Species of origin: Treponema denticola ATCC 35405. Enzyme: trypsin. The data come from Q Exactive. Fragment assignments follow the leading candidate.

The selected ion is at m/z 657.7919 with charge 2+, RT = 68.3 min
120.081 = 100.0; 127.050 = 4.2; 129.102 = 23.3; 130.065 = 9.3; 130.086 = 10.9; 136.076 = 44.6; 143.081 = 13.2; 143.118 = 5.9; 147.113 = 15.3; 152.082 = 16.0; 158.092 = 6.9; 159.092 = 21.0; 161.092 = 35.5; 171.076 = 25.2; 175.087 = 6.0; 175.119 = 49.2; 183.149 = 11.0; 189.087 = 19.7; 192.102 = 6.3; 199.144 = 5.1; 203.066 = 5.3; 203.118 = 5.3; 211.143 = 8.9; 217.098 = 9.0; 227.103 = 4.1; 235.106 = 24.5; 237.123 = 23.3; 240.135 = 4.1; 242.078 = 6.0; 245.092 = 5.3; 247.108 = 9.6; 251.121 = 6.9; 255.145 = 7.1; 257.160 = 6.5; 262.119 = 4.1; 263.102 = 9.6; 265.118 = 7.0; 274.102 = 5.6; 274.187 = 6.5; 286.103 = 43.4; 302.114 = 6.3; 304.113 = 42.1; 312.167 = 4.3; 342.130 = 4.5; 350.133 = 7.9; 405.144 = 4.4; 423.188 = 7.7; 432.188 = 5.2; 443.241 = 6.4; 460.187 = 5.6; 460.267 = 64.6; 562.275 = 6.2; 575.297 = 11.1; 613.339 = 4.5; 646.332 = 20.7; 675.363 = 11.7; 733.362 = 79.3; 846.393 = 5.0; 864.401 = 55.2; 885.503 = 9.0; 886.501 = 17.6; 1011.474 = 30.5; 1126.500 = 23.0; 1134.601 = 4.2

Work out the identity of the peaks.
175.119	y1
274.187	y2
460.267	y3
575.297	y4
646.332	y5
733.362	y6
864.401	y7
1011.474	y8
1126.500	y9
189.087	b2
304.113	b3
158.092	y1-NH3
257.160	y2-NH3
443.241	y3-NH3
846.393	y7-H2O
171.076	b2-H2O
286.103	b3-H2O
161.092	a2
203.066	int(SD)
235.106	int(DF-CO)
263.102	int(DF)
274.102	int(SAD)
302.114	int(DW)
350.133	int(SDF)
405.144	int(MSAD)
120.081	Imm-F
159.092	Imm-W

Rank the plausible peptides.
TSDFMSADWVR
Conf.: 99%

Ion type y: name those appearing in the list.
y1, y2, y3, y4, y5, y6, y7, y8 and y9.

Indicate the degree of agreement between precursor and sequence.
Calculated m/z: 657.7928; error: -1.4 ppm.